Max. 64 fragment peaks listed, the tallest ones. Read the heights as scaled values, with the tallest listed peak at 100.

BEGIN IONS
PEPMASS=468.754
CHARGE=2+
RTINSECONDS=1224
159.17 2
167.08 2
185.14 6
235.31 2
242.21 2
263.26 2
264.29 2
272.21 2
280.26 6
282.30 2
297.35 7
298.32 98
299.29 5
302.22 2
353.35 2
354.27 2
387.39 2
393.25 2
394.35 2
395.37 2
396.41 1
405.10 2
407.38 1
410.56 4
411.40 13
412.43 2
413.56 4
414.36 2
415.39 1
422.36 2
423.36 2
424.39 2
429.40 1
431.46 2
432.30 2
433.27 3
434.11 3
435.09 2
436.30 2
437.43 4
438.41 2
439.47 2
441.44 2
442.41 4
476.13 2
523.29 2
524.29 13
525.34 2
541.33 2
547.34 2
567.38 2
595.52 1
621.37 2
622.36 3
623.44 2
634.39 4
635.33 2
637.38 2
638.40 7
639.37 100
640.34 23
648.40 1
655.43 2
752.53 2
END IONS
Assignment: DR[Label:13C(6)15N(4)]ELDLR[Label:13C(6)15N(4)]
Confidence: 0.99
Competing matches: none close
Modified residues: a heavy SILAC label on R2 and a heavy SILAC label on R7
Intensity explained: 70%
Measured neutral mass: 935.493 Da
Residues the ladder does not order: D1-R2, E3-L4
Identified fragments: y1 = 185.14 | y2 = 298.32 | y5 = 655.43 | b4 = 524.29 | b5 = 639.37 | y2-H2O = 280.26 | y5-NH3 = 638.40 | b5-H2O = 621.37 | b5-NH3 = 622.36 | b3 or y6++ = 411.40 | b4 M+1 = 525.34 | b5 M+1 = 640.34

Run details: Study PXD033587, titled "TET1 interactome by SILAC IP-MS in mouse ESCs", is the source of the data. Organism(s): Mus musculus. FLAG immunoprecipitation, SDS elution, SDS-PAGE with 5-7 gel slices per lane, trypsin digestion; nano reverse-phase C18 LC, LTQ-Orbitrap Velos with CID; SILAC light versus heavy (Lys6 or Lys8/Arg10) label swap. Conditions of this sample: material: embryonic stem cells; silac mix: empty vector IP (light) vs Tet1 FLAG IP (heavy). The enzyme used for digestion was trypsin. Instrument: LTQ Orbitrap Velos (fragmentation by CID). Fragments were measured at unit resolution, so match them within 0.5 m/z.